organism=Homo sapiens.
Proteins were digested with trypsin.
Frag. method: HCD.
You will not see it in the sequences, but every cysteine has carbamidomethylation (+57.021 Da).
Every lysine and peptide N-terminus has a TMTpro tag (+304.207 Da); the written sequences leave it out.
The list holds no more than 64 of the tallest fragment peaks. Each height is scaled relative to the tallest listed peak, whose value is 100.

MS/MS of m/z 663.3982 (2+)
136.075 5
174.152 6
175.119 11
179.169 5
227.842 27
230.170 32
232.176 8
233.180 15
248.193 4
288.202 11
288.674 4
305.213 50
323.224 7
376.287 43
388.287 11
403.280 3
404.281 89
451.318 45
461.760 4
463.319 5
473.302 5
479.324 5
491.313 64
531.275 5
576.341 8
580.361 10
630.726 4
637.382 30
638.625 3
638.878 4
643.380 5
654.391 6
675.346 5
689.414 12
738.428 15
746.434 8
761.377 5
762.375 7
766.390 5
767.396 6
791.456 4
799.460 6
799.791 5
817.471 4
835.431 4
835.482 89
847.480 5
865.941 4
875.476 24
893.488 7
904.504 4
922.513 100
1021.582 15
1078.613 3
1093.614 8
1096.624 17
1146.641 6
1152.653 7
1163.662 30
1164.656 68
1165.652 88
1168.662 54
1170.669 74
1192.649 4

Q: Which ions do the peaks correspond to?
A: 451.318 = y1 +K, 580.361 = y2 +E, 637.382 = y3 +G, 738.428 = y4 +T, 835.482 = y5 +P, 922.513 = y6 +S, 461.760 = y6 2+, 404.281 = b1 +V, 491.313 = b2 +S, 689.414 = b4 +PT, 746.434 = b5 +G, 875.476 = b6 +E, 817.471 = y5-H2O, 904.504 = y6-H2O, 473.302 = b2-H2O, 376.287 = a1, 463.319 = a2, 847.480 = a6, 654.391 = precursor-H2O 2+, 305.213 = cleaved tag

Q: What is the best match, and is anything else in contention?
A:
* VSPTGEK, confident

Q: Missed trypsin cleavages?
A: Missed cleavages: none.

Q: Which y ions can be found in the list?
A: y1, y2, y3, y4, y5 and y6.

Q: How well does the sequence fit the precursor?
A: Error in ppm: -2.2 (calculated m/z 663.3997).